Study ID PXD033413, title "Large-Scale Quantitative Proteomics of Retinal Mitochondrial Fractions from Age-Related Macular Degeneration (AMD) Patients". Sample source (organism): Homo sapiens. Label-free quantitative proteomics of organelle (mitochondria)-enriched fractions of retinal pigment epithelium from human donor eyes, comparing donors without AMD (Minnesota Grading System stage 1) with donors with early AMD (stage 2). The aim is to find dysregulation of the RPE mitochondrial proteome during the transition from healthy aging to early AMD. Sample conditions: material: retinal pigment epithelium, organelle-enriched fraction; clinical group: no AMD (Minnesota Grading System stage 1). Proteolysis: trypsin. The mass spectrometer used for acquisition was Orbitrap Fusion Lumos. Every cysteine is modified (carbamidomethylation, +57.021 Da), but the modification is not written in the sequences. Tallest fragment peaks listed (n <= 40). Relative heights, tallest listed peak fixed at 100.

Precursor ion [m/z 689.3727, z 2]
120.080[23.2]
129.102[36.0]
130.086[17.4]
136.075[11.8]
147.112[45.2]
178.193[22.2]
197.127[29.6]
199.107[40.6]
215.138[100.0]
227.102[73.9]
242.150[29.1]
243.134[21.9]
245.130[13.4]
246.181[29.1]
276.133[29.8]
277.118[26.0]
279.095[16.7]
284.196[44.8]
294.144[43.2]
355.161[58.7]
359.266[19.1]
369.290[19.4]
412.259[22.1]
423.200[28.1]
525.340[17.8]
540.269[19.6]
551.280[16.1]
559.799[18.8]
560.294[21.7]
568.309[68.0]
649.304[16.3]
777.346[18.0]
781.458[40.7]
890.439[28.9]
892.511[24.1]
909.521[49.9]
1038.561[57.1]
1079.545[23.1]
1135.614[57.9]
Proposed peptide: ELPEQFFQLVK
Probability: 99%
Formula: C66H100N14O18
Calculated monoisotopic mass: 1376.7340 Da
Explained intensity: 66%
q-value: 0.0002
Measured neutral mass: 1376.731 Da
Peak annotations: a2 at 215.14; int(PE) at 227.10; y9^2+ at 568.31; int(PEQ) at 355.16; y9 at 1135.61; y8 at 1038.56; y7 at 909.52; y1 at 147.11; y6 at 781.46; int(PE-28) at 199.11; y1-18 at 129.10; int(QF) at 276.13; int(QL) at 242.15; y2 at 246.18; int(QFF) at 423.20; Imm-F at 120.08; b2 at 243.13; y3 at 359.27; y9-17^2+ at 559.80; y1-17 at 130.09